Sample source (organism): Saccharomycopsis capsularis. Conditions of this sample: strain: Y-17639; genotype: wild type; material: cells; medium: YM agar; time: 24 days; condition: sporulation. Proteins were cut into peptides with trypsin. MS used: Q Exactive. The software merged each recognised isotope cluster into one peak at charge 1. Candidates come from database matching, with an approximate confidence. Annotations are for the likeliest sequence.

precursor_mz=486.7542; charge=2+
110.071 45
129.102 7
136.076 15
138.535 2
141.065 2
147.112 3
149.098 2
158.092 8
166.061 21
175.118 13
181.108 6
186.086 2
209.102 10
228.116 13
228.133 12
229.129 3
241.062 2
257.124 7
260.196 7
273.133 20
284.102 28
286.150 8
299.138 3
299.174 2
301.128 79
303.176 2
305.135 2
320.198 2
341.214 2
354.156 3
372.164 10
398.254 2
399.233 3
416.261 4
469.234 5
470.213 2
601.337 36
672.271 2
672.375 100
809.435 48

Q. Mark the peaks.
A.
147.112 y1+ +K
260.196 y2+ +L
601.337 y5+ +M(+15.99)PP
672.375 y6+ +A
809.435 y7+ +H
301.128 b2+ +YH
372.164 b3+ +A
129.102 y1-H2O+
354.156 b3-H2O+
273.133 a2+
181.108 HA-CO internal
209.102 HA internal
110.071 H immonium
136.076 Y immonium

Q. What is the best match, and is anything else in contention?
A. YHAM(+15.99)PPLK, very likely, 85%

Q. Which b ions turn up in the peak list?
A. b2 and b3.